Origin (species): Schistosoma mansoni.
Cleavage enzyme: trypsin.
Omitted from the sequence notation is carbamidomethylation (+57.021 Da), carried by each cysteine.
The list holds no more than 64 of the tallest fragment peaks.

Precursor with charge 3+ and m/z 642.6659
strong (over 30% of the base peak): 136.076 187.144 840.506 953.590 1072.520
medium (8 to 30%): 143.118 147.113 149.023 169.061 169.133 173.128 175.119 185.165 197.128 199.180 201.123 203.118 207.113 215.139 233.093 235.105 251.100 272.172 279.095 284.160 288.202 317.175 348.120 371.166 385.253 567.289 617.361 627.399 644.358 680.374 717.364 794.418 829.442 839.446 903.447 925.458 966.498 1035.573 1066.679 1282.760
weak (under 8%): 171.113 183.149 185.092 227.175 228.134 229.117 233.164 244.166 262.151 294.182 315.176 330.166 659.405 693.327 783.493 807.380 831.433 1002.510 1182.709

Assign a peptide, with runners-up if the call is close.
1. YDSFMTDLIGGVNKPLR 99%

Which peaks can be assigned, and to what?
Imm-Y 136.076, y1 175.119, internal IGG 228.134, a2 251.100, b2 279.095, y2 288.202, internal TDL 330.166, b3-H2O 348.120, y3 385.253, y5 627.399, y7 783.493, y8 840.506, y9 953.590, y10 1066.679, y12 1282.760

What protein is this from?
Cytochrome c oxidase subunit 2 (CO2, Q9MD49), residues 105 to 121; number of other genes with the same peptide: 1.

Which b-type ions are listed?
b2.